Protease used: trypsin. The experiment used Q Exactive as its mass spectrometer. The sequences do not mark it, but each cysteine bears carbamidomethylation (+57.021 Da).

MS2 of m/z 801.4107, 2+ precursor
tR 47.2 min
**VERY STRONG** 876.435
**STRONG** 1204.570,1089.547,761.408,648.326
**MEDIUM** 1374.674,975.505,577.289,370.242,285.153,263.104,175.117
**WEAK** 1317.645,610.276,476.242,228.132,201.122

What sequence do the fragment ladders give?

Precursor (2+) at m/z 801.4107: neutral mass 1600.807 Da.

From the C-terminus, the y series, with water plus one proton (19.018) as its origin:
y1 175.117: +156.099 = R
y ion 476.242: +301.125 = a gap that may be D + W (this step gives no order)
y ion 577.289: +101.047 = T
y ion 648.326: +71.037 = A
y ion 761.408: +113.082 = L/I
y ion 876.435: +115.027 = D
y ion 975.505: +99.070 = V
y ion 1089.547: +114.042 = N
y ion 1204.570: +115.023 = D
y ion 1317.645: +113.075 = L/I
y ion 1374.674: +57.029 = G
Last y ion to MH+: 227.14 = a gap that may be A + R, or L/I + N, or Q + V (this step gives no order)

b series, reading in from the N-terminus, initial value a proton (1.007):
b ion 228.132: +227.125 = a gap that may be A + R, or L/I + N, or Q + V (this step gives no order)
b ion 285.153: +57.021 = G

So far the sequence reads [227.125]GLDNVDLAT[301.125]R, with masses in place of the unread parts. L is written for L/I.

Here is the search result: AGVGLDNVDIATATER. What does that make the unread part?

- AGV: calculated 227.127, observed 227.125
- ATE: calculated 301.127, observed 301.125
The peptide's calculated mass is 1600.806 Da.

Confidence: very high, 99%
Assigned peaks: y1 = 175.117; y4 = 476.242; y5 = 577.289; y6 = 648.326; y7 = 761.408; y8 = 876.435; y9 = 975.505; y10 = 1089.547; y11 = 1204.570; y12 = 1317.645; y13 = 1374.674; b3 = 228.132; b4 = 285.153; b7-NH3 = 610.276